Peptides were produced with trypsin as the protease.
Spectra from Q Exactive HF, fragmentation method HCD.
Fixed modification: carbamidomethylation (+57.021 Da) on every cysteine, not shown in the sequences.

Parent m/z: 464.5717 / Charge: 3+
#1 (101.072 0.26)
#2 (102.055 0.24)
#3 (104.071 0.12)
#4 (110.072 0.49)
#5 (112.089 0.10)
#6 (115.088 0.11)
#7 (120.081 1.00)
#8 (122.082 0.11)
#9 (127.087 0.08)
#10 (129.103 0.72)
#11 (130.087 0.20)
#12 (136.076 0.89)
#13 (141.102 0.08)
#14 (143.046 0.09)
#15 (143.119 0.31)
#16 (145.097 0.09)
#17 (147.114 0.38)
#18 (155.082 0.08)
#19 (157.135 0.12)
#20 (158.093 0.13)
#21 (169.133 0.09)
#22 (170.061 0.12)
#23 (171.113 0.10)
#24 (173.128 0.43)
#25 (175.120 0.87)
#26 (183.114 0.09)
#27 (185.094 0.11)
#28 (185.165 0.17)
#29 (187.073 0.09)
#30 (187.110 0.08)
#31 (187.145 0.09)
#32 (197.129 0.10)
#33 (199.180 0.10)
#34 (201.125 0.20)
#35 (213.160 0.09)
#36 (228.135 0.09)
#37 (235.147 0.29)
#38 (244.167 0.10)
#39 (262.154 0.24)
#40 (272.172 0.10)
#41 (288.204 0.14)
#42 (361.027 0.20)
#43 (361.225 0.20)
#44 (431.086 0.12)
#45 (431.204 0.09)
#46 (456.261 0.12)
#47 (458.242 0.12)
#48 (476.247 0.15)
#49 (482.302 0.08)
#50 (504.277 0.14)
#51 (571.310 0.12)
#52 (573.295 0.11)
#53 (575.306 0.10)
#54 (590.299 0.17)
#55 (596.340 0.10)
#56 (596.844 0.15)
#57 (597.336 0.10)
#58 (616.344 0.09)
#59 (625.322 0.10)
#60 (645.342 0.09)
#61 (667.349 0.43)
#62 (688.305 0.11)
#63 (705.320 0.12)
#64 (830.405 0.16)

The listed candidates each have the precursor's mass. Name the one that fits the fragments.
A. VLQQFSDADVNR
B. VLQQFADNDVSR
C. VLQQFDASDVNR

B
A count of matched b and y ions gives 3 for A, 8 for B and 4 for C.

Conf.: near certain, 99%
Assigned peaks:
ion	m/z
y1	175.12
y2	262.15
y3	361.23
y4	476.25
y5	590.30
y6	705.32
b2	213.16
b5	616.34
y1-NH3	158.09
y4-H2O	458.24
y6-NH3	688.31
a2	185.17
imm. Q	101.07
imm. R-NH3	112.09
imm. F	120.08